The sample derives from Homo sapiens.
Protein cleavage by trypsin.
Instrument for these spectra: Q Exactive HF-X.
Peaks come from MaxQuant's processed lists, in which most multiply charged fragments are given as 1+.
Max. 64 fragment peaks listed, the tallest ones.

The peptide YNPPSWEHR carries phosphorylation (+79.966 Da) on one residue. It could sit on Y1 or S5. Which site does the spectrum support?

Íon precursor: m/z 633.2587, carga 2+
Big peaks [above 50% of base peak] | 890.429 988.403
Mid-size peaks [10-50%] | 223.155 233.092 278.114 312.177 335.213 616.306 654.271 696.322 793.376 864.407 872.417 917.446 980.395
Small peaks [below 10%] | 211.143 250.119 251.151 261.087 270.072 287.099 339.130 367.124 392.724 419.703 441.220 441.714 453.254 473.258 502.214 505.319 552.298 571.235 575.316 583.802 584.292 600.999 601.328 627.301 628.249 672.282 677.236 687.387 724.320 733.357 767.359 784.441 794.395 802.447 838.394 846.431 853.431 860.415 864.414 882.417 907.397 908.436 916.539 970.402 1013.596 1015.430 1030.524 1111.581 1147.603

Assigned site S5: YNPPS(+79.97)WEHR. The observation of b2+ at 278.114 and y7+ at 988.403 is consistent with S5 and inconsistent with Y1.

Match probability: 99%
What each peak is:
ion	m/z
a2+	250.12
b2-NH3+	261.09
b2+	278.11
y2+	312.18
y3+	441.22
y4+	627.30
int(PPS(+79.97)WE)	677.24
y5-H3PO4+	696.32
y6-H3PO4+	793.38
y7-H3PO4+	890.43
y7-H2O+	970.40
y7+	988.40